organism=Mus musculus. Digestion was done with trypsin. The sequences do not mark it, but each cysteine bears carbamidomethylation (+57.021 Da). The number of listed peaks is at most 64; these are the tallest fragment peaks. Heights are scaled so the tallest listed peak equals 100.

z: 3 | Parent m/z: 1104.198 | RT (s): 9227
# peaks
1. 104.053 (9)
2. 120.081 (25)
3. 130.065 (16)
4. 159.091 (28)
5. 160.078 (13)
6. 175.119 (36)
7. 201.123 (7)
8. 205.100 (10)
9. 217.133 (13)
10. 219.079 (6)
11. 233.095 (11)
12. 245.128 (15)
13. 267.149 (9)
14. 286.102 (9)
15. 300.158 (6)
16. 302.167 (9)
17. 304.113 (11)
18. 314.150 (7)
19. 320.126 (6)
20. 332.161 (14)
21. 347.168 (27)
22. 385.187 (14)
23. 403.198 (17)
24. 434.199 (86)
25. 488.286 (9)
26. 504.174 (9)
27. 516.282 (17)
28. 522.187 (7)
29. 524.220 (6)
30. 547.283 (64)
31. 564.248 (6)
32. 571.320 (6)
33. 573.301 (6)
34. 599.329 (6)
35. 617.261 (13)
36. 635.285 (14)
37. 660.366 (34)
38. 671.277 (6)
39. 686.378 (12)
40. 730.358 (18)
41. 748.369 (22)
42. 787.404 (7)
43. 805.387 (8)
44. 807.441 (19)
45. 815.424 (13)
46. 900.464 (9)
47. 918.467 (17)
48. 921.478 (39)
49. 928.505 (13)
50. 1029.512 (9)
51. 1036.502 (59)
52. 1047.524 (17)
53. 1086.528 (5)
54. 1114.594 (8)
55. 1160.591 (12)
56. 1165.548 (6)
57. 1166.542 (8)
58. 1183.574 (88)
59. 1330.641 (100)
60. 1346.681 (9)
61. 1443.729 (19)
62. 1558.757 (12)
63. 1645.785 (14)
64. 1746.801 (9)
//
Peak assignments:
y11 1330.641
y10 1183.574
y4 434.199
y5 547.283
y9 1036.502
y8 921.478
y1 175.119
y6 660.366
W immonium 159.091
y3 347.168
F immonium 120.081
b7 748.369
y12 1443.729
y7 807.441
b7-18 730.358
PFSA internal 403.198
PFSAI internal 516.282
b9 918.467
b10 1047.524
PF internal 245.128
b6 635.285
y14 1645.785
PFS internal 332.161
PF-28 internal 217.133
y13 1558.757
b11 1160.591
TSD internal 304.113
b2 233.095
a2 205.100
b9-18 900.464
M immonium 104.053
NFII internal 488.286
b12 1346.681
TSD-18 internal 286.102
b10-18 1029.512
b8 805.387
y10-17 1166.542
PFS-18 internal 314.150
IS internal 201.123
PFSAIG internal 573.301
GLE internal 300.158
SMT internal 320.126
SM internal 219.079
b5 564.248
Ranking: {"MTPFSAIGLELWSMTSDIFFDNFIISGDR": 0.99}
Bonds covered: 22 of 28
Taxon: Mus musculus
Order not shown by the fragments: M1-T2, P3-S5, S13-T15, G27-D28